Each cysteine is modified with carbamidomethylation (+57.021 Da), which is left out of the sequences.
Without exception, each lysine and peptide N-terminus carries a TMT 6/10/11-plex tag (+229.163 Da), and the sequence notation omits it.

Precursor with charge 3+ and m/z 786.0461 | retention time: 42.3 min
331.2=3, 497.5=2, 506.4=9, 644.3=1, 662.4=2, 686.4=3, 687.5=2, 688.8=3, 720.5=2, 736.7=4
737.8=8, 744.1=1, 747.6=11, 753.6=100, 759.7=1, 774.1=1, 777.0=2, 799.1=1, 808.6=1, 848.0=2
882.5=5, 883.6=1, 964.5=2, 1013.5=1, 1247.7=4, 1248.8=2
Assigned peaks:
331.2	y2 +RR
506.4	y8++
737.8	y12++
686.4	b5
882.5	b7 +PV
688.8	y12-H3PO4++
1247.7	b11-H3PO4
753.6	parent-H3PO4+++
883.6	b7 isotope
1248.8	b11-H3PO4 isotope
Best hit: AVNTAPVPGQT(ph)PHDESDRR
Reliability: 90%
Modifications: phosphorylation on T11
Elemental formula: C92[13C]4H156N30[15N]O36P
Calculated mass: 2355.1171 Da
Intensity explained: 79%
Source protein: Synaptotagmin-7 (Syt7, Q9R0N7)
Location: 79-97
Measured neutral mass: 2355.116 Da
Residues the ladder does not order: A1-A5, P6-V7, P8-T11, P12-D17

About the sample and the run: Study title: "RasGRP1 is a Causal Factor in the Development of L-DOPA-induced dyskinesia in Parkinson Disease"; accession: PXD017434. The material is from Mus musculus. Sample conditions: material: striatum; treatment: L-DOPA; extract: phosphopeptide enrichment (Fe-NTA). Peptides were generated by digestion with trypsin. Setup: Orbitrap Fusion, CID. Fragment tolerance: 0.5 m/z.